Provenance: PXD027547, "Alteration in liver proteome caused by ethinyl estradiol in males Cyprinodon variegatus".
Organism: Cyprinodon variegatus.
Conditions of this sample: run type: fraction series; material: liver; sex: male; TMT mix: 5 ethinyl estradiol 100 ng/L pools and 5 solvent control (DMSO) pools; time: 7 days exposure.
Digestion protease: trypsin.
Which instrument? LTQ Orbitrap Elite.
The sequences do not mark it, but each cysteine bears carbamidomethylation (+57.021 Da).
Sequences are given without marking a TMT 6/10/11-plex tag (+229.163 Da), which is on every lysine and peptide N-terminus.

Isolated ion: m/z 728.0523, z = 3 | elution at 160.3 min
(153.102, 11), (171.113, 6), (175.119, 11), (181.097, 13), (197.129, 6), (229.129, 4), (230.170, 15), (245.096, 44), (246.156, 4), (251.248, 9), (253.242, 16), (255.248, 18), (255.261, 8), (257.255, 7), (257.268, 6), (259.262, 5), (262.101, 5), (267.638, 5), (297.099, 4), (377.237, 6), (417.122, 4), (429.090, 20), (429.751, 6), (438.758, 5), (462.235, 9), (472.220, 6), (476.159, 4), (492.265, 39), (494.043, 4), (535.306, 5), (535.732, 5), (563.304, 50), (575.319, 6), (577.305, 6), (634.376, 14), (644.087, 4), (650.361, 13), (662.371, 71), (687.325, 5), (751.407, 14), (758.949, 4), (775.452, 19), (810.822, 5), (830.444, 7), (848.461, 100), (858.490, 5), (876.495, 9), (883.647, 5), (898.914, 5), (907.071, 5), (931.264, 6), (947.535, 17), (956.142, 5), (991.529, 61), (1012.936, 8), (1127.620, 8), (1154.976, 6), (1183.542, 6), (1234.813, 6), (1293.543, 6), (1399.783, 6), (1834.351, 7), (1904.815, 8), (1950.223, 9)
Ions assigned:
175.119	y1
246.156	y2
650.361	y6
751.407	y7
848.461	y8
947.535	y9
377.237	b1
492.265	b2
563.304	b3
662.371	b4
775.452	b5
876.495	b6
991.529	b7
229.129	y2-NH3
830.444	y8-H2O
1127.620	y11-CH4SO
858.490	b6-H2O
535.306	a3
634.376	a4
171.113	AV internal
197.129	VP internal
245.096	PM[+15.9949] internal
230.170	whole tag
Peptide call: FDAVLTDPM[+15.9949]VPTGSFIAR (confident)
PTMs: oxidation on M9; Elemental formula: C96[13C]4H157N22[15N]O29S; Theoretical neutral mass: 2181.1343 Da; Error: +0.4 ppm; Share of listed intensity explained: 65%; Bond coverage: 13 of 17; Stretches of unproven order: P8-M9, G13-I16